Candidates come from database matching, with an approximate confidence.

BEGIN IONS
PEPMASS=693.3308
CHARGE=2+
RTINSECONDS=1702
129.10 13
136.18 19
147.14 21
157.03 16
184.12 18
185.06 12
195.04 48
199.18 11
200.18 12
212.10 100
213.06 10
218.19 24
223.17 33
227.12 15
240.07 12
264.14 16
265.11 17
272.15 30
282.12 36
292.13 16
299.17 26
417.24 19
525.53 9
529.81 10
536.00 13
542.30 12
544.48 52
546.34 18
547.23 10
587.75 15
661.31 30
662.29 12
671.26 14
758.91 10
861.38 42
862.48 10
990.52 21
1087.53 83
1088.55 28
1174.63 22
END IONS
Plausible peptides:
1) NPSPESLDEAQAK (firm, 99%)
Modifications: none; Monoisotopic mass: 1384.6470 Da; Mass error: +0.0 ppm; Bonds covered: 9 of 12; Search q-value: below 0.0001; Stretches of unproven order: N1-P2, S6-L7, A10-Q11
Fragment annotation: b2 = 212.10 | y10 = 1087.53 | y10²⁺ = 544.48 | b2-NH3 = 195.04 | y8 = 861.38 | b3-NH3 = 282.12 | y6 = 661.31 | y10 isotope = 1088.55 | b3 = 299.17 | y2 = 218.19 | y11 = 1174.63 | y9 = 990.52 | y1 = 147.14 | y4 = 417.24 | y5 = 546.34 | a2 = 184.12 | y11²⁺ = 587.75 | y1-H2O = 129.10 | y6 isotope = 662.29 | y2-H2O = 200.18 | y8 isotope = 862.48

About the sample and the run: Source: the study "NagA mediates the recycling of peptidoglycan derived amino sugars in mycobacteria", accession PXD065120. organism=Mycolicibacterium smegmatis. Recorded for this sample: material: whole cells; medium: Middlebrook 7H9; time: mid-exponential phase (OD600 0.8); genotype: wild type. Peptides were produced with trypsin as the protease. The mass spectrometer used for acquisition was Orbitrap Fusion. Expect fragment mass errors of up to 0.5 m/z.